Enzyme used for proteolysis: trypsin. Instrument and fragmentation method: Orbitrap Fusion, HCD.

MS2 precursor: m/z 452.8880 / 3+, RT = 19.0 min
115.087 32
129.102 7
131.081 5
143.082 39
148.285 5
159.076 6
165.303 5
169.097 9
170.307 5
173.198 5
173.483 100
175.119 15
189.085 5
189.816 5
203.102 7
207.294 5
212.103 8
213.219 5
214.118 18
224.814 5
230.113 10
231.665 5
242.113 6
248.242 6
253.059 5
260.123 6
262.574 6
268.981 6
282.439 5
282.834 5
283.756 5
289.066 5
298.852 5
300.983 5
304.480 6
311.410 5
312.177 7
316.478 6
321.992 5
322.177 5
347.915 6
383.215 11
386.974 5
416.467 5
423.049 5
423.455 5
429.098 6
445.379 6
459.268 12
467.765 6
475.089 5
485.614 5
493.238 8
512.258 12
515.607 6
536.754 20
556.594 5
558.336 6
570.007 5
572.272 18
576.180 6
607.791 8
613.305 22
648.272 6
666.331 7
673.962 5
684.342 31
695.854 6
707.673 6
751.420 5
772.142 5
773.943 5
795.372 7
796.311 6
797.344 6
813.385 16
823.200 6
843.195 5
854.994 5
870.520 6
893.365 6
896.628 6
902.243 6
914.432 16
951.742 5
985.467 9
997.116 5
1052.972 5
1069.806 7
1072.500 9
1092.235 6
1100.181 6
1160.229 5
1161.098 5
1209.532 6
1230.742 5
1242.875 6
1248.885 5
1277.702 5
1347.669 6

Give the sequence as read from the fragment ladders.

Precursor m/z 452.8880, charge 3+, neutral mass 1355.642 Da.

y series read C-terminus first; origin at water plus a proton (19.018):
y1 175.119: +156.101 = R
y2 312.177: +137.058 = H
y3 383.215: +71.038 = A
y4 512.258: +129.043 = E
y5 613.305: +101.047 = T
y6 684.342: +71.037 = A
y7 813.385: +129.043 = E
y8 914.432: +101.047 = T
y9 985.467: +71.035 = A
y10 1072.500: +87.033 = S
From the final y ion to the whole peptide (MH+): 284.15 = a mass that would fit Q + R

b series (read from the N-terminus; start 1.007, a proton):
b2 143.082: +142.075 = perhaps A + A
b3 214.118: +71.036 = A

Across the two ladders, b 214.118 to the complement of y 1072.500: 71.04 = A

From these steps alone: <142.075>AASATEATEAHR.

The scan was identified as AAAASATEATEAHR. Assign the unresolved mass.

- AA: calculated 142.074, observed 142.075
Whole peptide: calculated 1355.643 Da, measured 1355.642.

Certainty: 0.99
Marked peaks:
ion	m/z
a2	115.087
b2	143.082
y1	175.119
internal AAS-H2O	212.103
b3	214.118
internal AAS	230.113
internal SAT-H2O	242.113
internal SAT	260.123
y2	312.177
y3	383.215
y9^2	493.238
y4	512.258
y10^2	536.754
y11^2	572.272
y12^2	607.791
y5	613.305
y6-H2O	666.331
y6	684.342
y7-H2O	795.372
y7	813.385
y8	914.432
y9	985.467
y10	1072.500